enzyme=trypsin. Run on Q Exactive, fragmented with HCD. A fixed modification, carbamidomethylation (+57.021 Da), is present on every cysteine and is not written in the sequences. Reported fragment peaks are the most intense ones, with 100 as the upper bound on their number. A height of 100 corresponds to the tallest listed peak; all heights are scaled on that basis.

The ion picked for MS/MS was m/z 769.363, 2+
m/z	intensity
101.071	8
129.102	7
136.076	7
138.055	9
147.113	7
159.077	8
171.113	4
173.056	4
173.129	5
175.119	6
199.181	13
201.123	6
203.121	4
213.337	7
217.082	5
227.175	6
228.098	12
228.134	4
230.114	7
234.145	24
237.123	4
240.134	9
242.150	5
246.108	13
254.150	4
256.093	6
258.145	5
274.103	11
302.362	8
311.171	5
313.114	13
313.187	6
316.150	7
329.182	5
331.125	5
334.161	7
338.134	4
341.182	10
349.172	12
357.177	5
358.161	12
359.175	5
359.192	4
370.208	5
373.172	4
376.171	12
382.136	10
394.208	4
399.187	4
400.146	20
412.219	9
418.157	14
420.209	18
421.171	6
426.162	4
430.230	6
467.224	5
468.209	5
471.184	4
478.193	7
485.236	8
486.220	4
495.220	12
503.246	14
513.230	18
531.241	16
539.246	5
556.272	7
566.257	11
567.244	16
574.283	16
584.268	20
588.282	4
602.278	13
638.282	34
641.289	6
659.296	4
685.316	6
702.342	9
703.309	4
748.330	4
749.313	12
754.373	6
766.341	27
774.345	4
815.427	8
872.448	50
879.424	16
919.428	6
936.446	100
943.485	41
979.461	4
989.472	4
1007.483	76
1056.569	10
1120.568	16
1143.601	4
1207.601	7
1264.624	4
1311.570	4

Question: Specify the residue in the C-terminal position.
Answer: Residue: lysine (K).

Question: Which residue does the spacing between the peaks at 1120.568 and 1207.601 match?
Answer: For a gap of 87.033, the match is serine (S), with residue mass 87.032.

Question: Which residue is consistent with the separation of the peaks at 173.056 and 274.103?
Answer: The step is 101.047; threonine (T) has residue mass 101.048 and matches it.

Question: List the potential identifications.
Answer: GDTGSLAGLQAM(+15.99)ADSK, probability 99%

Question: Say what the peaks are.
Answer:
147.113,y1
234.145,y2
349.172,y3
420.209,y4
567.244,y5
638.282,y6
766.341,y7
879.424,y8
936.446,y9
1007.483,y10
1120.568,y11
1207.601,y12
1264.624,y13
173.056,b2
274.103,b3
331.125,b4
418.157,b5
531.241,b6
602.278,b7
659.296,b8
129.102,y1-H2O
702.342,y7-CH4SO
748.330,y7-H2O
749.313,y7-NH3
815.427,y8-CH4SO
872.448,y9-CH4SO
919.428,y9-NH3
943.485,y10-CH4SO
989.472,y10-H2O
1056.569,y11-CH4SO
1143.601,y12-CH4SO
256.093,b3-H2O
313.114,b4-H2O
400.146,b5-H2O
513.230,b6-H2O
584.268,b7-H2O
641.289,b8-H2O
754.373,b9-H2O
246.108,a3
503.246,a6
574.283,a7
159.077,internal TG
171.113,internal GL
173.129,internal SL-CO
201.123,internal SL
217.082,internal DT
240.134,internal GSL-H2O
242.150,internal LQ
258.145,internal GSL
313.187,internal LQA
329.182,internal GSLA
359.192,internal TGSL
370.208,internal AGLQ
101.071,imm. Q